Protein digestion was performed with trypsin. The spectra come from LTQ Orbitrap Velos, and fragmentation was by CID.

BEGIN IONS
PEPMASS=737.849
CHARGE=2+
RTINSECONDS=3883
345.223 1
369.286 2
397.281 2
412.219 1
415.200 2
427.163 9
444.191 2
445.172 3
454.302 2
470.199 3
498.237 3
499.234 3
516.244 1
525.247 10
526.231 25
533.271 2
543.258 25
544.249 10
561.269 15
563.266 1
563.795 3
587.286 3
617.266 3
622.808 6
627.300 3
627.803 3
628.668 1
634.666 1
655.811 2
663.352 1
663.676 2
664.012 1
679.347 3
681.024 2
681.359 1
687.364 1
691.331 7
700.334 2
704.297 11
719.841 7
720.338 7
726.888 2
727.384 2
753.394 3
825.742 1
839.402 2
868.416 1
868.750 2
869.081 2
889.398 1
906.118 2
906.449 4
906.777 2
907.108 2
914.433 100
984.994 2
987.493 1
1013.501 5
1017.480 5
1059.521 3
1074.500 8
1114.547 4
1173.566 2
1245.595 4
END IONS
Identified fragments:
470.20 y5+
617.27 y6+
704.30 y7+
914.43 y9+
1013.50 y10+
1114.55 y11+
1245.60 y12+
561.27 b5+
700.33 b13++
444.19 b4-H2O+
445.17 b4-NH3+
543.26 b5-H2O+
753.39 b7-H2O+
987.49 b9-H2O+
563.27 b10-NH3++
627.30 b11-H2O++
655.81 b12-H2O++
691.33 b13-H2O++
533.27 a5+
627.80 b11-H2O++ isotope
Peptide call: QTMTVPISFHEGAG - very high
Mods: none
Molecular formula: C64H99N17O21S
Calculated monoisotopic mass: 1473.6922 Da
Intensity explained: 57%
Backbone bonds with an ion: 8 of 13
Residues the ladder does not order: Q1-T2, P6-I7, H10-A13